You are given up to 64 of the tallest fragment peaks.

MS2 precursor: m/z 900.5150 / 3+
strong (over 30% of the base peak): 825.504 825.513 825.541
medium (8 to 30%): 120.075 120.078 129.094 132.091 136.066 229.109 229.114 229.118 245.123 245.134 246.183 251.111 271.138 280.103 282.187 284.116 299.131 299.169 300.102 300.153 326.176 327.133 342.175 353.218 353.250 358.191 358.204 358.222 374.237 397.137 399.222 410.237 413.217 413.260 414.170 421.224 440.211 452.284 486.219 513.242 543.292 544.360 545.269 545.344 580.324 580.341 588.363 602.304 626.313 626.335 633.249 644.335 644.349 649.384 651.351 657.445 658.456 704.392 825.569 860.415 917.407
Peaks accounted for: 825.513 y9; 860.415 b9-18; 120.078 imm F; 246.183 y2; 299.131 b4-18; 374.237 y4; 413.260 y9^2; 626.313 b7-18
Candidate sequences: {"SGTADLVAYGVPFIANANLPALVAAGVK": "60%"}

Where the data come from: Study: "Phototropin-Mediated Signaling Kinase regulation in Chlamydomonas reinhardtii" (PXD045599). The sample was obtained from Chlamydomonas reinhardtii. Cleaved with trypsin. For these measurements the instrument was TripleTOF 5600.